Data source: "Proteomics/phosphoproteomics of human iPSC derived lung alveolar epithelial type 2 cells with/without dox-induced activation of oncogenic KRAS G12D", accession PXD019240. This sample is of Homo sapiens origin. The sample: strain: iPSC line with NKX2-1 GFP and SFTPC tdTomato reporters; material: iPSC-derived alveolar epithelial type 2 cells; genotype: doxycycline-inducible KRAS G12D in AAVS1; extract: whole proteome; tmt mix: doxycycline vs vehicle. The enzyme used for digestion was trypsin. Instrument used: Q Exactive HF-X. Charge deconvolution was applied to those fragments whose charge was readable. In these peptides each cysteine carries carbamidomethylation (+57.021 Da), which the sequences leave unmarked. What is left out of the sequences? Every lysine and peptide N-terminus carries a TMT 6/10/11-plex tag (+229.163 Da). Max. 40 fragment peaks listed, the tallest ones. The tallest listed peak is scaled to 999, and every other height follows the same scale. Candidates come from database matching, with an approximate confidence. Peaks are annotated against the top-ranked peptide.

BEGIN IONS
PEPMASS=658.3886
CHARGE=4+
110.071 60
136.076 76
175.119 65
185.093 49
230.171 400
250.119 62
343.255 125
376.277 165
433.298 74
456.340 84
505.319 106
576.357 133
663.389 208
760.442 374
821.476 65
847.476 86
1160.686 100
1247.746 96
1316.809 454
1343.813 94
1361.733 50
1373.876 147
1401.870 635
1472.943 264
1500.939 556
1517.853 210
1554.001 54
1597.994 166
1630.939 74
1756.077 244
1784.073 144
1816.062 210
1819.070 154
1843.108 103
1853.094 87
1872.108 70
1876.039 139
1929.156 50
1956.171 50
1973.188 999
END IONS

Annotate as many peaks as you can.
[(376.277, "y1 +K"), (505.319, "y2 +E"), (576.357, "y3 +A"), (663.389, "y4 +S"), (760.442, "y5 +P"), (847.476, "y6 +S"), (1401.870, "b6"), (1500.939, "b7 +V"), (1597.994, "b8 +P"), (1784.073, "b9 +W"), (1853.094, "b10-H2O"), (1373.876, "a6"), (1472.943, "a7"), (1756.077, "a9"), (230.171, "cleaved tag")]

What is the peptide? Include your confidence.
KQAEKEVPWSPSAEK (prob. 99%)